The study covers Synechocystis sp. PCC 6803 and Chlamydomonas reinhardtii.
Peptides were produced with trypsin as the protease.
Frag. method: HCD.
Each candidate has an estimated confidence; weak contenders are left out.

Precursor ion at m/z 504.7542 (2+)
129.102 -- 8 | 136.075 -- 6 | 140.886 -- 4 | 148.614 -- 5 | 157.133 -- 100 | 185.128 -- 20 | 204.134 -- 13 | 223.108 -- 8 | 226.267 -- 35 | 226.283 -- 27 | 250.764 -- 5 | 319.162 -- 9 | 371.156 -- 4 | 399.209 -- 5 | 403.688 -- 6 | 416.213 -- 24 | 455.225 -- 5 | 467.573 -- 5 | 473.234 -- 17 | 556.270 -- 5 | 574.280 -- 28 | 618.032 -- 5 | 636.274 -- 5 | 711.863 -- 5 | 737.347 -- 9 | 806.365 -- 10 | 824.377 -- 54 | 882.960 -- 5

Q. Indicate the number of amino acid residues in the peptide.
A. Length: 10 residues.

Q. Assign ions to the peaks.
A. [(204.134, "y2"), (319.162, "y3"), (416.213, "y4"), (473.234, "y5"), (574.280, "y6"), (737.347, "y7"), (824.377, "y8"), (185.128, "b2"), (129.102, "y1-H2O"), (556.270, "y6-H2O"), (806.365, "y8-H2O"), (403.688, "y8-H2O++"), (157.133, "a2"), (371.156, "internal-TGPN[Deamidated]"), (136.075, "immonium Y")]

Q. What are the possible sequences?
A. AISYTGPN[Deamidated]GK
How sure: high, 99%

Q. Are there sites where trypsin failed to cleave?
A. None present.

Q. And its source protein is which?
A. Malate synthase (MS1, Q6X898, Chlamydomonas reinhardtii), residues 142 to 151.

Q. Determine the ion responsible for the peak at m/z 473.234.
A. The annotation at m/z 473.234 is y5, which stands for the last 5 residues (GPNGK), charge 1+.